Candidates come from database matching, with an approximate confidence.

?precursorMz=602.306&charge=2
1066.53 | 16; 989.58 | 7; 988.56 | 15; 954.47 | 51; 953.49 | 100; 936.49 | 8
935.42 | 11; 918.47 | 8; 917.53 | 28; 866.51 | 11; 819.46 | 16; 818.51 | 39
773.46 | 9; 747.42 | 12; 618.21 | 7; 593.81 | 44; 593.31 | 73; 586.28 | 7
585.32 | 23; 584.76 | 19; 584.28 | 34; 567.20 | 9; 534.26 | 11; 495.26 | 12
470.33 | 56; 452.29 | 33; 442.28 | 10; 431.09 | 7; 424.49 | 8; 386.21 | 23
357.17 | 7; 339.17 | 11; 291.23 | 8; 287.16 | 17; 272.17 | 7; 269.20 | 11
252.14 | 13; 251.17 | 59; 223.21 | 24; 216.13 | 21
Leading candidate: HLSTFTSGTPR
Estimated confidence: secure
Modifications: none
Theoretical neutral mass: 1202.6044 Da
Share of listed intensity explained: 43%
Bond coverage: 5 of 10
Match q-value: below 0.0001
Precursor neutral mass: 1202.597 Da
Order not fixed by the main ion series: T4-F5, T6-T9, P10-R11
Annotated peaks: y_2 = 272.17; y_6 = 618.21; y_8 = 866.51; y_9 = 953.49; y_10 = 1066.53; y_10(2+) = 534.26; b_2 = 251.17; y_7-18 = 747.42; y_9-18 = 935.42; a_2 = 223.21; precursor-18(2+) = 593.31; y_9 iso1 = 954.47

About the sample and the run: Species of origin: Prymnesium parvum. Recorded for this sample: strain: 12B1; material: lyophilized cell pellet; extract: tryptic peptides (urea/SDS lysate). The sample was digested using trypsin. Instrument: Orbitrap Fusion, CID. Fragments were measured at unit resolution, so match them within 0.5 m/z.